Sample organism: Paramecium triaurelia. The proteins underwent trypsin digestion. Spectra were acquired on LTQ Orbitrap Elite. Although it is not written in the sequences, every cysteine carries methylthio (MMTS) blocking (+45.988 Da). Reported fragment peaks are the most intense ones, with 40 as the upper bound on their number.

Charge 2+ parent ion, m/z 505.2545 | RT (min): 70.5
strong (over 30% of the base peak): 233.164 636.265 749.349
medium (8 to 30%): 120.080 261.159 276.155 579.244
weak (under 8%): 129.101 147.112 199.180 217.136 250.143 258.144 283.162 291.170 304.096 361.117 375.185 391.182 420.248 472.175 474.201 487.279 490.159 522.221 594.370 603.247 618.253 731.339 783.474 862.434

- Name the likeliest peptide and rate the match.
  FILGGMDEK
Conf.: 99%
Competing matches: nothing close

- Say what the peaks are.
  [(120.080, "imm(F)"), (129.101, "y1-H2O"), (147.112, "y1"), (233.164, "a2"), (258.144, "y2-H2O"), (261.159, "b2"), (276.155, "y2"), (304.096, "int GMD"), (361.117, "int GGMD"), (391.182, "y3"), (522.221, "y4"), (579.244, "y5"), (618.253, "y6-H2O"), (636.265, "y6"), (731.339, "y7-H2O"), (749.349, "y7"), (862.434, "y8")]

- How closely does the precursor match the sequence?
  The expected m/z is 505.2548, making the error -0.6 ppm.

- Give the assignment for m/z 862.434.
  m/z 862.434 = y8; the last 8 residues (ILGGMDEK), charge 1+.